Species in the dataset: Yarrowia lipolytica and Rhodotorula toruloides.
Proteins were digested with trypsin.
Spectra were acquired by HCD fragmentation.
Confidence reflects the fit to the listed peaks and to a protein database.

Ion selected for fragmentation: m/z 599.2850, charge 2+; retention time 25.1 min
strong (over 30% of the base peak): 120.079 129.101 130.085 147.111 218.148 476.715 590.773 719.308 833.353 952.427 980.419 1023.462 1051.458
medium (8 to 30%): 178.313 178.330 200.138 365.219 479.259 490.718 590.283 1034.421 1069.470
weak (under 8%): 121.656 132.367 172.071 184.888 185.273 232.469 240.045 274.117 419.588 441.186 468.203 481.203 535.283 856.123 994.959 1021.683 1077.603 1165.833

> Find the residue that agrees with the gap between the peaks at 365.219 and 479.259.
Between the peaks lies a gap of 114.040, matching asparagine (N), for which the residue mass is 114.043.

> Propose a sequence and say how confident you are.
GNFREDNFAK
P(correct): 99%

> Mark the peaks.
1051.458 b9 | 833.353 b7 | 980.419 b8 | 719.308 b6 | 147.111 y1 | 120.079 imm F | 218.148 y2 | 952.427 a8 | 129.101 y1-H2O | 130.085 y1-NH3 | 590.773 prec-NH3 2+ | 1023.462 a9 | 479.259 y4 | 590.283 prec-H2O 2+ | 200.138 y2-H2O | 365.219 y3 | 490.718 b8 2+ | 1034.421 b9-NH3 | 172.071 b2

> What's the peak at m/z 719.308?
The m/z 719.308 peak is b6, meaning the first 6 residues (GNFRED), charge 1+.

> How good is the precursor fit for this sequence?
-1.7 ppm, based on a calculated m/z of 599.2860.

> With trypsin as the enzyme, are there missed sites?
1, namely after R4.

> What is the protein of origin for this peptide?
ATP-dependent RNA helicase dob1 (Rt10032_c12g4806, A0A511KK88, Rhodotorula toruloides), residues 359 to 368 (not unique: other genes encoding it, 3).